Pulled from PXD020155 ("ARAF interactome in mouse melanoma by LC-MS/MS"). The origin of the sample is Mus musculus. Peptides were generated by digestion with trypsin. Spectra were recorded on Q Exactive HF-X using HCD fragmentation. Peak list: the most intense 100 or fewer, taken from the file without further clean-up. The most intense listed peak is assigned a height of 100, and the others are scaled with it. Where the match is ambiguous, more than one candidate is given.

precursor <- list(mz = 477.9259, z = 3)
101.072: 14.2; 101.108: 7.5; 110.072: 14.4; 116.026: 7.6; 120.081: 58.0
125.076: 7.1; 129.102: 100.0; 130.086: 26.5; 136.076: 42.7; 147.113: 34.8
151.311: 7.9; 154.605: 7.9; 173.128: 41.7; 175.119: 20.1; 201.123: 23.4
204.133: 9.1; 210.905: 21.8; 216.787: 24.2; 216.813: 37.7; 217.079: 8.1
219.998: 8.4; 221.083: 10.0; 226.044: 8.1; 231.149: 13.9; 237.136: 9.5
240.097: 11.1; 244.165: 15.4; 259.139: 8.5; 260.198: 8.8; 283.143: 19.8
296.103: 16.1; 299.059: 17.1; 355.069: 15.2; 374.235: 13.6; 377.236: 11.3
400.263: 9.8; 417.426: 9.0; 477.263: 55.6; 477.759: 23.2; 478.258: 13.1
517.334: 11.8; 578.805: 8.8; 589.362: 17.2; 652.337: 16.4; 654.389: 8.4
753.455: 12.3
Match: KFYEQFSKNIK - near certain, 99%
Modified residues: none; Elemental formula: C68H102N16O18; Monoisotopic mass: 1430.7558 Da; Precursor mass error: +0.0 ppm; Share of listed intensity explained: 40%; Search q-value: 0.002; Source protein: Heat shock protein HSP 90-alpha (Hsp90aa1, P07901); Position in protein: 437-447; Organism: Mus musculus; Order not shown by the fragments: Y3-F6, S7-K8
Peak labels: 101.072 [Q immonium], 101.108 [a1], 120.081 [F immonium], 129.102 [y1-18], 130.086 [y1-17], 136.076 [Y immonium], 147.113 [y1], 259.139 [b2-17], 260.198 [y2], 374.235 [y3], 578.805 [y9^2+], 589.362 [y5], 652.337 [y10^2+]